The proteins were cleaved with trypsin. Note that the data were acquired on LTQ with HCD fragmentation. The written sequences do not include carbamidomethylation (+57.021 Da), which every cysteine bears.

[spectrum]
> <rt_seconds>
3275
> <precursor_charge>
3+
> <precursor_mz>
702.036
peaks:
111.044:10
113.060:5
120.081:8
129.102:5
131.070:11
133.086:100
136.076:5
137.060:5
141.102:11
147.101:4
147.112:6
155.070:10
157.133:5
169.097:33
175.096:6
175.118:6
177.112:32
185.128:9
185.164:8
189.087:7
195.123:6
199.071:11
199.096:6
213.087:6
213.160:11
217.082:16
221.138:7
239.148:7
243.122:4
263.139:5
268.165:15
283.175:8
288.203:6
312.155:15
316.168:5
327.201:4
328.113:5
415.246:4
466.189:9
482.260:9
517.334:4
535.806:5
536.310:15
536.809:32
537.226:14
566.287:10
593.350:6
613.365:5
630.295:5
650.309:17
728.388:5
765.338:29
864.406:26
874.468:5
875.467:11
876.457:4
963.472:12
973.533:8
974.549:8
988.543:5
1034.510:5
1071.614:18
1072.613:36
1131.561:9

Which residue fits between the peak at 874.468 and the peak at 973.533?
Gap: 99.065 | Match: valine (V) | Residue mass: 99.068

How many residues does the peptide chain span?
A total of 19 residues.

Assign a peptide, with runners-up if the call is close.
{"VLLQDFTGVPAVVDLACMR": "99%"}

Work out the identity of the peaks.
120.081 = immonium F, 175.118 = y(1), 185.164 = a(2), 213.160 = b(2), 268.165 = int VPA, 466.189 = y(3), 482.260 = int PAVVD, 537.226 = y(4), 566.287 = y(10)++, 650.309 = y(5), 765.338 = y(6), 864.406 = y(7), 874.468 = b(8), 963.472 = y(8), 973.533 = b(9), 1034.510 = y(9), 1131.561 = y(10)

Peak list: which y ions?
y1, y3, y4, y5, y6, y7, y8, y9 and y10.

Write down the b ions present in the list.
b2, b8 and b9.

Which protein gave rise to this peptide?
Aconitate hydratase 1 (ACO1, Q42560), residues 87 to 105; number of other genes with the same peptide: 2.